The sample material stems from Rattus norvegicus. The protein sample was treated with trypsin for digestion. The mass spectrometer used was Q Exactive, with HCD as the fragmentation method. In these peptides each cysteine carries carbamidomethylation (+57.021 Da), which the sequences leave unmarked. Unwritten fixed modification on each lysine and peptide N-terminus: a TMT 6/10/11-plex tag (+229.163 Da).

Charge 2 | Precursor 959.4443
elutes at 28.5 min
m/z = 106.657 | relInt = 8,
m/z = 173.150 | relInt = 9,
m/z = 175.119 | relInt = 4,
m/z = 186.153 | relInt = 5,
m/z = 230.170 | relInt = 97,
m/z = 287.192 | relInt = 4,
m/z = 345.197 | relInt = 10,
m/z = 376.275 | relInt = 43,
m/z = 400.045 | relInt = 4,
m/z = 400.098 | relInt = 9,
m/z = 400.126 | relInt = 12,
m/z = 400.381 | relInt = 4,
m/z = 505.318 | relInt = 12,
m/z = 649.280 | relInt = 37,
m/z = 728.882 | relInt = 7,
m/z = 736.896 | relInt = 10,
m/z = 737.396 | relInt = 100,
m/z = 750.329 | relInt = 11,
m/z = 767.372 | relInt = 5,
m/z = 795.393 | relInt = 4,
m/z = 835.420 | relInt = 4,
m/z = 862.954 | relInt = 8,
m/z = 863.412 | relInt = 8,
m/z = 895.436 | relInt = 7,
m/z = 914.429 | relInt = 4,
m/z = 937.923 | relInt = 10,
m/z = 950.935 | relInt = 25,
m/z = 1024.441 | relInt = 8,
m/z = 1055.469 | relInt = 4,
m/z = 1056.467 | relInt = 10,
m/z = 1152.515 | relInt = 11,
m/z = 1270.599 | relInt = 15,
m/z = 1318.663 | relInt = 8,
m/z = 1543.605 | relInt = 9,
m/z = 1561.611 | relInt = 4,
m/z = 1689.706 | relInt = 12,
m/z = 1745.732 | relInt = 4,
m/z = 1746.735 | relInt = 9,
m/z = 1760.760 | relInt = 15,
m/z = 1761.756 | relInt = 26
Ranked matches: {"GSCDTLCTCEEK": "firm"}
Molecular formula: C70[13C]8H130N18[15N]2O29S3
Calculated monoisotopic mass: 1916.8684 Da
Share of listed intensity explained: 43%
Cleavages seen: 7 of 11
Measured neutral mass: 1916.874 Da
Fragment ions:
m/z = 106.657 | relInt = 8 | ion = unknown,
m/z = 173.150 | relInt = 9 | ion = unknown,
m/z = 175.119 | relInt = 4 | ion = unknown,
m/z = 186.153 | relInt = 5 | ion = unknown,
m/z = 230.170 | relInt = 97 | ion = tag ion,
m/z = 287.192 | relInt = 4 | ion = b1,
m/z = 345.197 | relInt = 10 | ion = unknown,
m/z = 376.275 | relInt = 43 | ion = y1,
m/z = 400.045 | relInt = 4 | ion = unknown,
m/z = 400.098 | relInt = 9 | ion = unknown,
m/z = 400.126 | relInt = 12 | ion = unknown,
m/z = 400.381 | relInt = 4 | ion = unknown,
m/z = 505.318 | relInt = 12 | ion = y2,
m/z = 649.280 | relInt = 37 | ion = b4,
m/z = 728.882 | relInt = 7 | ion = unknown,
m/z = 736.896 | relInt = 10 | ion = unknown,
m/z = 737.396 | relInt = 100 | ion = unknown,
m/z = 750.329 | relInt = 11 | ion = b5,
m/z = 767.372 | relInt = 5 | ion = unknown,
m/z = 795.393 | relInt = 4 | ion = unknown,
m/z = 835.420 | relInt = 4 | ion = a6,
m/z = 862.954 | relInt = 8 | ion = unknown,
m/z = 863.412 | relInt = 8 | ion = b6,
m/z = 895.436 | relInt = 7 | ion = y5,
m/z = 914.429 | relInt = 4 | ion = unknown,
m/z = 937.923 | relInt = 10 | ion = unknown,
m/z = 950.935 | relInt = 25 | ion = p-NH3(2+),
m/z = 1024.441 | relInt = 8 | ion = unknown,
m/z = 1055.469 | relInt = 4 | ion = y6,
m/z = 1056.467 | relInt = 10 | ion = unknown,
m/z = 1152.515 | relInt = 11 | ion = unknown,
m/z = 1270.599 | relInt = 15 | ion = unknown,
m/z = 1318.663 | relInt = 8 | ion = unknown,
m/z = 1543.605 | relInt = 9 | ion = unknown,
m/z = 1561.611 | relInt = 4 | ion = unknown,
m/z = 1689.706 | relInt = 12 | ion = unknown,
m/z = 1745.732 | relInt = 4 | ion = unknown,
m/z = 1746.735 | relInt = 9 | ion = unknown,
m/z = 1760.760 | relInt = 15 | ion = unknown,
m/z = 1761.756 | relInt = 26 | ion = unknown